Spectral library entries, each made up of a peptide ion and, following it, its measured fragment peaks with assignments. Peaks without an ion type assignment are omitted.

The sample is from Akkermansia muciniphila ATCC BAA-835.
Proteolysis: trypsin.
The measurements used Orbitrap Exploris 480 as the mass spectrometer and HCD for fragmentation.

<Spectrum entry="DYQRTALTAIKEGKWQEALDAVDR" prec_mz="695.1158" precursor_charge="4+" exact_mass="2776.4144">
<mzs>101.071 136.075 159.092 175.119 251.102 389.215 460.251 466.236 475.239 501.753 548.950 549.281 575.278 666.353 688.362 690.613 690.858 691.107 735.341 749.868 758.876 759.392 788.422 822.923 848.427 879.463 888.441 914.987 949.477 965.506 1016.499 1020.508 1133.591 1202.574</mzs>
<intensities>217 320 244 490 195 145 586 199 293 206 162 182 976 335 761 295 487 460 379 190 539 951 669 1000 445 307 610 242 239 228 189 723 502 150</intensities>
<label>"Imm-Q" "Imm-Y" "Imm-W" "y1" "a2" "y3" "y4" "b8-H2O^2" "b8^2" "b9-H2O^2" "y14^3" "int(YQRT)" "y5" "y23^4" "y6" "parent-H2O^4" "parent-NH3^4" "parent-NH3^4 iso1" "b6" "y13-H2O^2" "y13^2" "y7" "b14^2" "y14^2" "b7" "y15^2" "y8" "y16^2" "b8" "y17^2" "y9" "b9" "b10" "y10"</label>
</Spectrum>
Certainty: 0.99

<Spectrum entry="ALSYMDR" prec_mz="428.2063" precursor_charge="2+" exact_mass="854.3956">
<mzs>104.053 136.076 157.134 175.119 185.128 273.120 404.160 421.186 584.249 653.272 671.282 784.371</mzs>
<intensities>33 69 486 208 138 26 40 118 162 31 1000 35</intensities>
<label>"Imm-M" "Imm-Y" "a2" "y1" "b2" "y2-NH3" "y3-NH3" "y3" "y4" "y5-H2O" "y5" "y6"</label>
</Spectrum>
Certainty: 0.99

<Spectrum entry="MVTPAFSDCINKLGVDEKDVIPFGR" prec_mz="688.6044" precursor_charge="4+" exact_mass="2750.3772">
<mzs>104.053 120.081 141.102 169.097 171.113 199.108 201.124 203.121 231.116 238.634 270.145 272.125 316.166 332.164 466.275 476.262 530.793 589.346 605.817 606.064 666.352 702.367 722.891 751.387 775.064 803.443 807.419 841.102 843.959 931.535 952.012 1009.518 1053.046 1060.582 1126.580 1162.093 1331.690</mzs>
<intensities>237 114 167 237 92 104 88 1000 563 63 109 72 71 243 77 816 141 204 76 89 140 63 122 153 135 299 667 337 79 80 121 105 314 83 287 157 124</intensities>
<label>"Imm-M" "Imm-F" "int(PA-CO)" "int(PA)" "int(LG)" "int(TP)" "int(VT)" "a2" "b2" "y4^2" "int(TPA)" "int(GVD)" "int(PAF)" "b3" "y8^2" "y4" "y9^2" "y5" "y22^4" "y22^4 iso1" "y12^2" "y19^3" "y13^2" "y20^3" "y21^3" "y7" "y22^3" "y23^3" "y15^2" "y8" "y17^2" "y18^2" "y19^2" "y9" "y20^2" "y21^2" "y12"</label>
</Spectrum>
Certainty: 0.99

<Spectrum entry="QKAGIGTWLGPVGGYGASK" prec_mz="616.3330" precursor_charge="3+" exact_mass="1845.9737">
<mzs>120.080 127.086 129.102 147.113 155.081 159.092 169.134 197.127 234.145 240.132 254.150 362.204 412.726 418.218 421.731 446.731 481.278 503.267 525.268 582.286 638.365 639.308 656.371 738.378 807.416 824.439 835.430 842.453 874.449 892.453 937.530 938.517 955.541 994.544 995.536 1005.536 1012.563</mzs>
<intensities>82 102 169 59 149 432 177 79 69 64 53 97 59 416 59 101 45 55 54 134 103 869 116 301 124 135 555 205 60 1000 48 42 52 47 47 130 56</intensities>
<label>"b2-H2O^2" "int(GP-CO)" "y1-H2O" "y1" "int(GP)" "Imm-W" "int(PV-CO)" "int(PV)" "y2" "b2-NH3" "int(GPV)" "y4" "b8-H2O^2" "y9^2" "b8^2" "y10^2" "b5-NH3" "y11^2" "y5" "y6" "b7-H2O" "y7" "b7" "y8" "b17^2" "b8-H2O" "y9" "b8" "y10-H2O" "y10" "b9-H2O" "b9-NH3" "b9" "b10-H2O" "b10-NH3" "y11" "b10"</label>
</Spectrum>
Certainty: 0.99